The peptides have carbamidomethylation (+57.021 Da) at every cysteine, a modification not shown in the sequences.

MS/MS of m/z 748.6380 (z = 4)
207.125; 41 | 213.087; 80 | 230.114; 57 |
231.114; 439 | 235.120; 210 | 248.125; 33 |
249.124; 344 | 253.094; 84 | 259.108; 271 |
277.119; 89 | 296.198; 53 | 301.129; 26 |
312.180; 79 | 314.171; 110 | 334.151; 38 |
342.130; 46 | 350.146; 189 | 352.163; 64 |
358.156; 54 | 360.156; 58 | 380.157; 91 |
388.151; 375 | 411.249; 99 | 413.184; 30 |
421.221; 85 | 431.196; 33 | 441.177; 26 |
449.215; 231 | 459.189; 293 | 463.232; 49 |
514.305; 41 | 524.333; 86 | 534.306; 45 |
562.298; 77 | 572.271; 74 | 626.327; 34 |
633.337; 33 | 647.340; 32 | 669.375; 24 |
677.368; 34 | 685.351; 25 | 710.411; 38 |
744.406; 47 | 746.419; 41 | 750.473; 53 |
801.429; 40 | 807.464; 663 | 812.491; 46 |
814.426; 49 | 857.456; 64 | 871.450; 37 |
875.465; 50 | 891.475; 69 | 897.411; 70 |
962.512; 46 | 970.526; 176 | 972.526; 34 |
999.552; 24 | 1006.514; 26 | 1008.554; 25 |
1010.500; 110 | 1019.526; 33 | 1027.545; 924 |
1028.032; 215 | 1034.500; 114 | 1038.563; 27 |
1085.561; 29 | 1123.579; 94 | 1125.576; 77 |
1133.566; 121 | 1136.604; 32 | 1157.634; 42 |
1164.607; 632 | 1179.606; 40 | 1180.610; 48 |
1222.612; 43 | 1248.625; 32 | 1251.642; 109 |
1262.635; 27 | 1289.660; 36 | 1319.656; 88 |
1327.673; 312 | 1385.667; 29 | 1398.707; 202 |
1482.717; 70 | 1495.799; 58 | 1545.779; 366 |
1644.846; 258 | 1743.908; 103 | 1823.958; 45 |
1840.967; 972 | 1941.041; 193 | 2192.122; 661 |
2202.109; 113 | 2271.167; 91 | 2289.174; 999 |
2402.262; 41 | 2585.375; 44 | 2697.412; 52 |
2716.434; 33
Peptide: EFEALLPHDVPVVFAYHGYPWLVHR
Certainty: secure
Alternative assignments: nothing close
Mods: none
Theoretical neutral mass: 2990.5232 Da
Explained intensity: 75%
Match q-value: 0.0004
Source protein: Probable phosphoketolase (xfp, A0ABY3YVD1)
Measured neutral mass: 2990.523 Da
Fragment annotation:
2289.17  y19
1840.97  y15
1027.55  y8
807.46  y6
2192.12  y18
1164.61  y9
388.15  b3-H2O
1545.78  y12
249.12  a2
1327.67  y10
459.19  b4-H2O
259.11  b2-H2O
1644.85  y13
449.22  internal PHDV
1028.03  y17²⁺
235.12  internal PH
1398.71  y11
350.15  internal PHD
970.53  y7
1133.57  b10-H2O
1034.50  b9-H2O
314.17  internal EAL
1743.91  y14
411.25  y3
2271.17  y19-H2O
277.12  b2
524.33  y4
253.09  internal HD
312.18  y2
572.27  b5-H2O
352.16  internal HDV
296.20  internal VPV
2697.41  y23-H2O
463.23  internal LPHD
514.31  internal PVVFA
207.13  internal PH-CO
2402.26  y20
801.43  y20³⁺
710.41  y5
677.37  internal PVVFAY
1019.53  y17-NH3²⁺
1248.63  b11
301.13  internal YH
685.35  b6-H2O

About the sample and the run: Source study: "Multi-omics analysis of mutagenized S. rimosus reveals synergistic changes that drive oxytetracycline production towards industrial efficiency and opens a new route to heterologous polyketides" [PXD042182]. The sample analysed here came from Streptomyces rimosus subsp. rimosus. The sample: material: cells. Proteolysis: trypsin. Acquisition instrument: Q Exactive HF. These are deconvoluted peaks, so an ion of higher charge, the precursor included, can appear at its 1+ m/z.